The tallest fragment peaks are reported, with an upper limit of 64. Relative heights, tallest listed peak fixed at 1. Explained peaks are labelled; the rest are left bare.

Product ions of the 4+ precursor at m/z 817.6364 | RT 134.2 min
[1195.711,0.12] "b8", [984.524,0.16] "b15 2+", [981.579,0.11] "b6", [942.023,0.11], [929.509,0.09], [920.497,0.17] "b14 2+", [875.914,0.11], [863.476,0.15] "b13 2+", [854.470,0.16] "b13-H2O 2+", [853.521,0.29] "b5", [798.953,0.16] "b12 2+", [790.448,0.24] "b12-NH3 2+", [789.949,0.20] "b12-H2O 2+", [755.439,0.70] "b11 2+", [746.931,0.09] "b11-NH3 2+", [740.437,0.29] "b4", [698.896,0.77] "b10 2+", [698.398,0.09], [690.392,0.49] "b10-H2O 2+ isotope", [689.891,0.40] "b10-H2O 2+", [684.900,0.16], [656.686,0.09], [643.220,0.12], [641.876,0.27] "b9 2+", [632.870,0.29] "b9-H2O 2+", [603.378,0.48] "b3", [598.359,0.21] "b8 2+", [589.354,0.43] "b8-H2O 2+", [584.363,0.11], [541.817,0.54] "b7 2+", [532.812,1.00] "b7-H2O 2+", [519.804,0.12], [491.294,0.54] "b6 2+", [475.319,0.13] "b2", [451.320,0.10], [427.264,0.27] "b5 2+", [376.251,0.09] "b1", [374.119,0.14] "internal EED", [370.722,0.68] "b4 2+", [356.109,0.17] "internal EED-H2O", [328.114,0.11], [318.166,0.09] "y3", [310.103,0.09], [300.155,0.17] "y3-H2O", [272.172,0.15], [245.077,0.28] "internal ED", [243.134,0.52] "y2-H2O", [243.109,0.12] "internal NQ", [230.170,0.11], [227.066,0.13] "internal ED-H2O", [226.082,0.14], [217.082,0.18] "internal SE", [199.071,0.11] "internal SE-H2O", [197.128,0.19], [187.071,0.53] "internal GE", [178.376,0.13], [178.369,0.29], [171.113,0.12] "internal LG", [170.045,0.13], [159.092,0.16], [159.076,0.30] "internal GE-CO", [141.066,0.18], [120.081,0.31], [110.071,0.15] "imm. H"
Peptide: [TMTpro]-AVQHLQTISNLSENQAS[Phospho]EEEDELGEL - confident, 98%
Modified residues: a TMTpro tag on the N-terminus and phosphorylation on S17; Elemental formula: C127[13C]7H217N34[15N]2O56P; Theoretical neutral mass: 3266.5152 Da; Precursor mass error: +0.4 ppm; Backbone bonds with an ion: 16 of 25; Source protein: Protein phosphatase 1 regulatory subunit 1B (Ppp1r1b, Q60829); Protein positions: 81-106; Species: Mus musculus; Observed mass: 3266.516 Da; Termini: one end was not made by the enzyme

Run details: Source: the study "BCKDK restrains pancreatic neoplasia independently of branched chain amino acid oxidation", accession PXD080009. organism=Mus musculus. Sample details: material: pancreas tissue; extract: phosphopeptide enrichment (Fe-NTA). Digest: trypsin. Instrument: Orbitrap Fusion Lumos, HCD.